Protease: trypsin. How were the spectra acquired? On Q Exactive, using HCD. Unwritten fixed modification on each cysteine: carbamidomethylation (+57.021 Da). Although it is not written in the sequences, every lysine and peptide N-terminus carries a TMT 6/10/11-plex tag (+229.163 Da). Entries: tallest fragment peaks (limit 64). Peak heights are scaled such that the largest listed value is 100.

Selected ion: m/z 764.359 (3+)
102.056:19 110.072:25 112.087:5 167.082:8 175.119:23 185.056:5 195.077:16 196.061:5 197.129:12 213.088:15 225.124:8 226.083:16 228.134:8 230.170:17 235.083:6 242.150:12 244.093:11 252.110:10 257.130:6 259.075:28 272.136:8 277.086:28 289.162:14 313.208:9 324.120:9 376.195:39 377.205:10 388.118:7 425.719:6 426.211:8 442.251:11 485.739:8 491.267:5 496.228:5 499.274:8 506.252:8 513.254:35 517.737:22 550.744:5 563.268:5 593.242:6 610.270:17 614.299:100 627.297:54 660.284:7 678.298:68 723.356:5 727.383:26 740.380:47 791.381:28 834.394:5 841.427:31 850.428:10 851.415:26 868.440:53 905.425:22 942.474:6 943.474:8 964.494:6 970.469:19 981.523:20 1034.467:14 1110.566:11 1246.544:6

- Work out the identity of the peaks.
  175.119  y1 +R
289.162  y2 +N
376.195  y3 +S
513.254  y4 +H
257.130  y4²⁺
627.297  y5 +N
740.380  y6 +L
868.440  y7 +Q
981.523  y8 +I
491.267  y8²⁺
1110.566  y9 +E
377.205  b1 +M[Oxidation]
506.252  b2 +E
563.268  b3 +G
678.298  b4 +D
791.381  b5 +L
905.425  b6 +N
1034.467  b7 +E
272.136  y2-NH3
496.228  y4-NH3
610.270  y5-NH3
723.356  y6-NH3
850.428  y7-H2O
851.415  y7-NH3
425.719  y7-H2O²⁺
426.211  y7-NH3²⁺
964.494  y8-NH3
442.251  b2-CH4SO
499.274  b3-CH4SO
614.299  b4-CH4SO
660.284  b4-H2O
727.383  b5-CH4SO
841.427  b6-CH4SO
970.469  b7-CH4SO
1246.544  b9-CH4SO
226.083  NE-H2O internal
228.134  LN internal
242.150  IQ internal
244.093  NE internal
252.110  NH internal
259.075  EM[Oxidation]-H2O internal
277.086  EM[Oxidation] internal
102.056  E immonium
110.072  H immonium
112.087  R-NH3 immonium
230.170  intact tag

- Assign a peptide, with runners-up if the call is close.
  1. M[Oxidation]EGDLNEM[Oxidation]EIQLNHSNR (high)